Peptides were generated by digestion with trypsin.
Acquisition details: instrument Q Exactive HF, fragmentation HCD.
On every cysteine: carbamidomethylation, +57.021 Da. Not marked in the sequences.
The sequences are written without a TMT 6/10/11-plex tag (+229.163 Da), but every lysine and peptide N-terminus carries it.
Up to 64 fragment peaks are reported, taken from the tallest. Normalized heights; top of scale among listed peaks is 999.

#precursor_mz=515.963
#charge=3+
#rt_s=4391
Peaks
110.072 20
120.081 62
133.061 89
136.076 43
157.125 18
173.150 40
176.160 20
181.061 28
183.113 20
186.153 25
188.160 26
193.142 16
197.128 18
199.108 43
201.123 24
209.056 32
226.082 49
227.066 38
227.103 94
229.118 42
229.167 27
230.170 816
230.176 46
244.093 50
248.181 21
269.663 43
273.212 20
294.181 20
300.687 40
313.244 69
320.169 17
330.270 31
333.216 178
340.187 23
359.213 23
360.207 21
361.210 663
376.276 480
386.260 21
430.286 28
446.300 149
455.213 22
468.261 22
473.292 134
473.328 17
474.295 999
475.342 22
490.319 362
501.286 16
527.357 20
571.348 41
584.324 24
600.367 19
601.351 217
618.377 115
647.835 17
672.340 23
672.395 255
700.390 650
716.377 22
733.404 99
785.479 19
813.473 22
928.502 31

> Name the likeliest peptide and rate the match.
1. MLPEIDQNK 0.99

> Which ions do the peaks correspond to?
m/z 199.108: PE-CO internal
m/z 201.123: ID-CO internal
m/z 227.103: PE internal
m/z 229.118: ID internal
m/z 230.170: tag ion
m/z 244.093: DQ internal
m/z 333.216: a1
m/z 340.187: LPE internal
m/z 361.210: b1
m/z 376.276: y1
m/z 446.300: a2
m/z 455.213: PEID internal
m/z 473.292: y2-NH3
m/z 474.295: b2
m/z 490.319: y2
m/z 571.348: b3
m/z 600.367: y3-H2O
m/z 601.351: y3-NH3
m/z 618.377: y3
m/z 672.395: a4
m/z 700.390: b4
m/z 716.377: y4-NH3
m/z 733.404: y4
m/z 785.479: a5
m/z 813.473: b5
m/z 928.502: b6

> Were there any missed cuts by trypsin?
Missed cleavages: none.

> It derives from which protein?
Eukaryotic translation initiation factor 4 gamma 2 (EIF4G2, P78344), residues 704 to 712.